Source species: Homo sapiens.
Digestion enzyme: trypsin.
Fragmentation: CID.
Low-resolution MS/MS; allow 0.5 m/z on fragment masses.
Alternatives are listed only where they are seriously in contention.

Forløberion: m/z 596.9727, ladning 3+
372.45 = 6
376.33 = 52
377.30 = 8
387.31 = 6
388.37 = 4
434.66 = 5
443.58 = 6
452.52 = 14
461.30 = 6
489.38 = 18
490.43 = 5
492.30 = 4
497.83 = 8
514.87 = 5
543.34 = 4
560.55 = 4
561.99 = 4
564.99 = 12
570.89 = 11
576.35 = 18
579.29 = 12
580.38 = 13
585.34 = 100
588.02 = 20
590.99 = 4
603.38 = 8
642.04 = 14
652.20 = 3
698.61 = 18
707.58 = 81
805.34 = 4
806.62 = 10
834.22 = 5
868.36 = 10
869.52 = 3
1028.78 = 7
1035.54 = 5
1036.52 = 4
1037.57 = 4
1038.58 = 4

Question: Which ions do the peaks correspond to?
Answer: b10++ 707.58 | y1 376.33 | y2 489.38 | b10-H2O++ or y10++ 698.61 | b9-H2O++ 642.04 | b5 868.36 | y3 603.38 | y1 iso1 377.30 | y6++ 461.30 | y2 iso1 490.43 | b5++ 434.66 | b6++ 514.87 | b7++ 543.34 | b2 492.30 | b5 iso1 869.52 | b3 652.20

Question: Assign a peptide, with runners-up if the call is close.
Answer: (+229.16)-YVC(+57.02)TDC(+57.02)GTNLK(+229.16)
Probability: 0.99

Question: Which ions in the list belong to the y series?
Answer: y1, y2, y3 and y6.